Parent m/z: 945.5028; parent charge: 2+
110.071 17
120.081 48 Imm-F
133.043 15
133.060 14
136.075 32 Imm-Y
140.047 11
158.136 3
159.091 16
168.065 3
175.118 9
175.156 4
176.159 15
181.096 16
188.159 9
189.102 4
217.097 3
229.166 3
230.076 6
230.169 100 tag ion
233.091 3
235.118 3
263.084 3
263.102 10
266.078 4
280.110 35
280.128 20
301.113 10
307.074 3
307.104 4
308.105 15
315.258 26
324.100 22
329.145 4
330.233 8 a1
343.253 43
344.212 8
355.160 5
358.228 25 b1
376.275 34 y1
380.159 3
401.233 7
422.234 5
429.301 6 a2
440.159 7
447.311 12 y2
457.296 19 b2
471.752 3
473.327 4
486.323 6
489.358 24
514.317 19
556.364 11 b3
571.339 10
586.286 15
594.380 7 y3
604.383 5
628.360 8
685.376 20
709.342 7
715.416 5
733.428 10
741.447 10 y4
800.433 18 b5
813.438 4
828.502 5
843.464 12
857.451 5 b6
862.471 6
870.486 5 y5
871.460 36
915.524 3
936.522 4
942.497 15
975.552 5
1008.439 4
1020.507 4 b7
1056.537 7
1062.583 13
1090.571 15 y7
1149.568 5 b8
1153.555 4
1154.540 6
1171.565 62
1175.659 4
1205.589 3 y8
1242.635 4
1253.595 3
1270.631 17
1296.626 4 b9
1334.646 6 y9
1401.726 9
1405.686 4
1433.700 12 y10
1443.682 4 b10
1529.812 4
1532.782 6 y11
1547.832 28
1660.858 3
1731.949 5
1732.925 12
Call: [+229.1629]-QVVEDGYEFFAK[+229.1629] - 99%
Formula: C83[13C]8H134N16[15N]2O25; Precursor error: -3.5 ppm; From protein: Serine/threonine-protein phosphatase (NEMVEDRAFT_v1g240980, A7RVJ0); Position in protein: 249-260; Species: Nematostella vectensis; Precursor neutral mass: 1888.991 Da; Stretches of unproven order: none

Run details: Organism of origin: Nematostella vectensis. Sample conditions: material: decellularized mesoglea (extracellular matrix). Proteolytic enzyme: trypsin. These spectra were measured on Q Exactive.